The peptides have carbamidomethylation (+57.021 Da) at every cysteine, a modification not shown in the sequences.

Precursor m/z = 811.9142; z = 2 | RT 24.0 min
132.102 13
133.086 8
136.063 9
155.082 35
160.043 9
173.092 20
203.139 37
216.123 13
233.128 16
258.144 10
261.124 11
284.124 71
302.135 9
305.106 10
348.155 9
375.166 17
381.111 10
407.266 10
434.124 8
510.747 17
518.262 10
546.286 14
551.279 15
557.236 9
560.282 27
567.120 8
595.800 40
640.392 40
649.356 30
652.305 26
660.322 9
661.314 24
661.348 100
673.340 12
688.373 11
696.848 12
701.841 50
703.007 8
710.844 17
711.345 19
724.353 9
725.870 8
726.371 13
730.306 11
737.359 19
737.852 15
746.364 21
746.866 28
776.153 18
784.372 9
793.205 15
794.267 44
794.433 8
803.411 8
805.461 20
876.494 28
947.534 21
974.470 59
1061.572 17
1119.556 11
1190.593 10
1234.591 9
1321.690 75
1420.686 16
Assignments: 132.102 -> y(1), 155.082 -> b(2)-H2O, 173.092 -> b(2), 203.139 -> y(2), 233.128 -> PY-CO internal, 258.144 -> SVA internal, 261.124 -> PY internal, 284.124 -> b(3)-H2O, 302.135 -> b(3), 348.155 -> PYS internal, 375.166 -> PYN internal, 518.262 -> PYSVA internal, 649.356 -> y(6), 652.305 -> b(12)-H2O++, 661.314 -> b(12)++, 661.348 -> y(12)++, 673.340 -> PYNAAR internal, 701.841 -> b(13)-H2O++, 710.844 -> b(13)++, 711.345 -> b(13)++ iso1, 725.870 -> y(13)++, 726.371 -> y(13)++ iso1, 730.306 -> b(7)-NH3, 737.359 -> b(14)-H2O++, 737.852 -> b(14)-NH3++, 746.364 -> b(14)++, 746.866 -> b(14)++ iso1, 805.461 -> y(7), 876.494 -> y(8), 947.534 -> y(9), 974.470 -> b(9), 1061.572 -> y(10), 1234.591 -> b(11), 1321.690 -> y(12), 1420.686 -> b(13)
Rank 1: ATEPYNAARPYSVAL [high]
Mods: none; Formula: C73H111N19O23; Theoretical neutral mass: 1621.8100 Da; Mass error: +2.4 ppm; Order taken from the database: A1-T2, P4-Y5, P10-Y11

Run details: The material is from Homo sapiens. Sample conditions: strain: A375; material: melanoma cells; genotype: wild type; extract: MHC class I immunopeptides (mild acid elution); method: Orbitrap Astral, data dependent acquisition. The peptides were analyzed without enzymatic digestion. These are HCD spectra.